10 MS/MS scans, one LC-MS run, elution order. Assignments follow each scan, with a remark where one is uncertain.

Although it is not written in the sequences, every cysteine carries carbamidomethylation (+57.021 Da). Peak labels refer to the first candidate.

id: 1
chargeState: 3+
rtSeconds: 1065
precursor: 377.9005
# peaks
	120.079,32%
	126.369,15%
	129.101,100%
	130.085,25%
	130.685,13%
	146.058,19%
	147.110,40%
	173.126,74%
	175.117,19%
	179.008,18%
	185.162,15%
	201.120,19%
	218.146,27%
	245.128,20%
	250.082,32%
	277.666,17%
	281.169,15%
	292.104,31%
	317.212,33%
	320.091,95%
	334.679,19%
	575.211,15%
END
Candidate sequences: unidentified

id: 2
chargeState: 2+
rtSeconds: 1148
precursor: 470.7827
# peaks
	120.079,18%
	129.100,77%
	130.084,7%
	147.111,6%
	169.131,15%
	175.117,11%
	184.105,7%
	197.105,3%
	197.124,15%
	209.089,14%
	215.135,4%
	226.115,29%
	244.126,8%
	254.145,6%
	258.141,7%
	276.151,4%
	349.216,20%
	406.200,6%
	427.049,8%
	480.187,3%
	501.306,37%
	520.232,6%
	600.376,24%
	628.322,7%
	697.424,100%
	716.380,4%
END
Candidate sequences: no confident match

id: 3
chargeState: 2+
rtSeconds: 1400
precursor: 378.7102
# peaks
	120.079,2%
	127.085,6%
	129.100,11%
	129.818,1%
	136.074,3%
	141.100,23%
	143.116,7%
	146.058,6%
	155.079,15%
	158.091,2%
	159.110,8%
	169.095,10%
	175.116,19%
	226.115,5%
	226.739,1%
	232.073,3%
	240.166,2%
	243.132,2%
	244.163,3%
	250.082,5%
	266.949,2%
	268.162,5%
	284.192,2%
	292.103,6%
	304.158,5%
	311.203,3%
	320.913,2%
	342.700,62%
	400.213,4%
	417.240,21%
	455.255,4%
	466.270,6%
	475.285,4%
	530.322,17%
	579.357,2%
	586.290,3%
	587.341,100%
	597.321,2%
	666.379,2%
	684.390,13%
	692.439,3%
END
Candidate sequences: unknown

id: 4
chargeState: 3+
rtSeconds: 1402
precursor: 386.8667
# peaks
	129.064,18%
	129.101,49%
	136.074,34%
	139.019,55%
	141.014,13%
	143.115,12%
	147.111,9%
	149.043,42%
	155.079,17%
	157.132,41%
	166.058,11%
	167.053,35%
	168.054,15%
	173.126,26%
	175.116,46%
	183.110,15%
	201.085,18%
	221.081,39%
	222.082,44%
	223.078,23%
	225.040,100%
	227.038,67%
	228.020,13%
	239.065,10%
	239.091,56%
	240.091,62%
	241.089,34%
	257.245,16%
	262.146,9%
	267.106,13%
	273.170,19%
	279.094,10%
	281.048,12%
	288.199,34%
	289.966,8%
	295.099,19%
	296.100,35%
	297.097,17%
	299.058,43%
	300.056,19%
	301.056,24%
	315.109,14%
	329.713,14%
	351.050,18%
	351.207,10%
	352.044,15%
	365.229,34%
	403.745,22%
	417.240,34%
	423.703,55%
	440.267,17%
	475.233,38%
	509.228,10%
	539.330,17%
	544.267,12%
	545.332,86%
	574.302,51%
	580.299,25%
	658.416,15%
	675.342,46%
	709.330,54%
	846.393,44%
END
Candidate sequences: no confident match

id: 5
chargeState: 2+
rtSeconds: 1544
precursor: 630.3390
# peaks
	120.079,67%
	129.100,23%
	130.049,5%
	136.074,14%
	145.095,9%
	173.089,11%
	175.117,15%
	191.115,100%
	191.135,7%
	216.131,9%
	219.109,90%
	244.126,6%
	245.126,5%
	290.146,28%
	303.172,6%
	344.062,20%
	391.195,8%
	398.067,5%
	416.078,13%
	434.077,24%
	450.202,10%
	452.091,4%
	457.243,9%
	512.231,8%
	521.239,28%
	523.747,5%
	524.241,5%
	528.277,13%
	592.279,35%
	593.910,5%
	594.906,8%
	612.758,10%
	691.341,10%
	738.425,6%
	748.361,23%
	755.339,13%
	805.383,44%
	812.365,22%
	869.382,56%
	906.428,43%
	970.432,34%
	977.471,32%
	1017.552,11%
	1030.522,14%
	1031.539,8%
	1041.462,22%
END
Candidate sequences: no reliable match

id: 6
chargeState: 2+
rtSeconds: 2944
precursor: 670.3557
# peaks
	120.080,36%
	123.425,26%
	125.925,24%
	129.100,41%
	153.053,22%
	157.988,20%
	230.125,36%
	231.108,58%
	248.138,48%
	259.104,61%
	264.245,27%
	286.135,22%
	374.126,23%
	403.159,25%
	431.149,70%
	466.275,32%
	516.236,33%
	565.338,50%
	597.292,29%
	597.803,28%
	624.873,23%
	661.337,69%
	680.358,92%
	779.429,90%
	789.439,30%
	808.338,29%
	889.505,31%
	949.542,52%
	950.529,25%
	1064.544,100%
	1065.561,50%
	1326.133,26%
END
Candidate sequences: no peptide assigned

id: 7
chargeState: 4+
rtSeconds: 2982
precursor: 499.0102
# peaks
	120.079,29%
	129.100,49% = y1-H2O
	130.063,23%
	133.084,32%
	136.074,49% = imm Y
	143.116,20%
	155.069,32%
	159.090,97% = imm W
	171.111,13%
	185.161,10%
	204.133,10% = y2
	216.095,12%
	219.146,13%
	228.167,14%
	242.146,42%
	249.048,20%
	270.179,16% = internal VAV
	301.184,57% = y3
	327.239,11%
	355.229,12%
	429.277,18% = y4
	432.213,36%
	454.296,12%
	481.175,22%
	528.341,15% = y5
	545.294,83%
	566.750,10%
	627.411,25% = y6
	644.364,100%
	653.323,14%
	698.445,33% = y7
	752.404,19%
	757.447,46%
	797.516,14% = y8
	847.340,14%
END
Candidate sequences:
- M[Oxidation]GSGKGSPEYWVAVVKPGK: 0.90
Probably mixed in: AGIIVLAEGR (2+, m/z 499.80): b3 (242.15), b4 (355.23), y4 (432.21), b5 (454.30), y5 (545.29), y6 (644.36), y7 (757.45)

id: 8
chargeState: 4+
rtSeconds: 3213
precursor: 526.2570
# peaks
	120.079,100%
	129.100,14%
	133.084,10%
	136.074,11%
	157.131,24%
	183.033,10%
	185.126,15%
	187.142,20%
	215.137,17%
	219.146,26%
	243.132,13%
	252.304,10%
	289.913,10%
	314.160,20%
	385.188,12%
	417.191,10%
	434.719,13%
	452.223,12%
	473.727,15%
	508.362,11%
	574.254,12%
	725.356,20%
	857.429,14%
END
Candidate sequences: no reliable match

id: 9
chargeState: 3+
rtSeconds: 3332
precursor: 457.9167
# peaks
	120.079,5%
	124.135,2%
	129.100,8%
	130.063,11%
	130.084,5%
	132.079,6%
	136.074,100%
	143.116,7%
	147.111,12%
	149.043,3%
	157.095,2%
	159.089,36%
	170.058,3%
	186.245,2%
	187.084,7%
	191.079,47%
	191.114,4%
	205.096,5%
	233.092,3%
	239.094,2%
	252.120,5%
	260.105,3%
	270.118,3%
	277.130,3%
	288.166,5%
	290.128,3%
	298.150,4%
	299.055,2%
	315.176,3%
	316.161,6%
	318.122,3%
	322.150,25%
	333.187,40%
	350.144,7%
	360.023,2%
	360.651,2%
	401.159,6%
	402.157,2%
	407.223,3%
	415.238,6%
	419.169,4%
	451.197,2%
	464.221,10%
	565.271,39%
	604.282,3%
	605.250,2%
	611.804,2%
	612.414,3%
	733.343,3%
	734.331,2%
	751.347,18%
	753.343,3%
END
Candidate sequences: not identified

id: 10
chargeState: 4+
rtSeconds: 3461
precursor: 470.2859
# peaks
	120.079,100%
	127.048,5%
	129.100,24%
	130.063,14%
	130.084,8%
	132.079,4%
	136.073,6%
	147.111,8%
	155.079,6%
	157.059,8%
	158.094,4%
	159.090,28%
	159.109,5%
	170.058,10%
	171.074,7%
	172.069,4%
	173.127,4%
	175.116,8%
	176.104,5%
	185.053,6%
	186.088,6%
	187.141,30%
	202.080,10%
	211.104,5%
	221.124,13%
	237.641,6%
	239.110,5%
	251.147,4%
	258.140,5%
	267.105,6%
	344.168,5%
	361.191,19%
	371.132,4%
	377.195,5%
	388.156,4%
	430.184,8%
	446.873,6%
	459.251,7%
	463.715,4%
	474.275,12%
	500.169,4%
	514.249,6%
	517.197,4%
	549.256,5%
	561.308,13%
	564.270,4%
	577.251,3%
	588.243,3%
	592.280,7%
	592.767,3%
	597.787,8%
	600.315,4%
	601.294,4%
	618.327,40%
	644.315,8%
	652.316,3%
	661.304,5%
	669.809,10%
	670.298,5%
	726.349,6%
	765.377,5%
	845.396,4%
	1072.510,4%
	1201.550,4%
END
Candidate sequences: unidentified

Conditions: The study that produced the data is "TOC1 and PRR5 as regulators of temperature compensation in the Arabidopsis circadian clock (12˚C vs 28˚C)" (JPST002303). Source species: Arabidopsis thaliana. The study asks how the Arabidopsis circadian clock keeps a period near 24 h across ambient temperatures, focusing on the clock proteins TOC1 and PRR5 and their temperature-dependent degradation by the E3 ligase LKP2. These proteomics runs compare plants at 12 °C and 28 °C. Enzyme: trypsin. The fragmentation method was HCD, and the measurements were made on Orbitrap Exploris 480.